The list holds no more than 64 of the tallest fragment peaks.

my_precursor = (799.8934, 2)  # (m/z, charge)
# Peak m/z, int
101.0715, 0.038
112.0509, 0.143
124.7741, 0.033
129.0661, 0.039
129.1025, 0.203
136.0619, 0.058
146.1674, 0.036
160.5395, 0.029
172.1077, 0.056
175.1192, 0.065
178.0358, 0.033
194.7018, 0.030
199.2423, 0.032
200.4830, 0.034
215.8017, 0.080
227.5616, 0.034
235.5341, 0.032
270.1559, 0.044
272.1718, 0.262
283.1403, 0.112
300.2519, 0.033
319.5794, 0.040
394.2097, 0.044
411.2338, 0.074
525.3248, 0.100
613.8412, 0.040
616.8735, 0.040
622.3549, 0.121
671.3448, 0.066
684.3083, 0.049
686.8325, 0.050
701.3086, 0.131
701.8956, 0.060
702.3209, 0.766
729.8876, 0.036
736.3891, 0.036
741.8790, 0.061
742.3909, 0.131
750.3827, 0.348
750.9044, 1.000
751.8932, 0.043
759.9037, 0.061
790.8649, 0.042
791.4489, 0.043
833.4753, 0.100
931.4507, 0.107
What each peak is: none made
Plausible peptides: none found

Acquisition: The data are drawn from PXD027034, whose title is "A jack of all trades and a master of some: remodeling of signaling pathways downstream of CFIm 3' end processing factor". The sample material stems from Homo sapiens. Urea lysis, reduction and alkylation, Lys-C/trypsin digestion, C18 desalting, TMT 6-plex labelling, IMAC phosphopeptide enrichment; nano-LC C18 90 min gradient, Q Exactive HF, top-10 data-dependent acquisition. Conditions of this sample: material: cultured cells (cell line). Instrument: Q Exactive HF.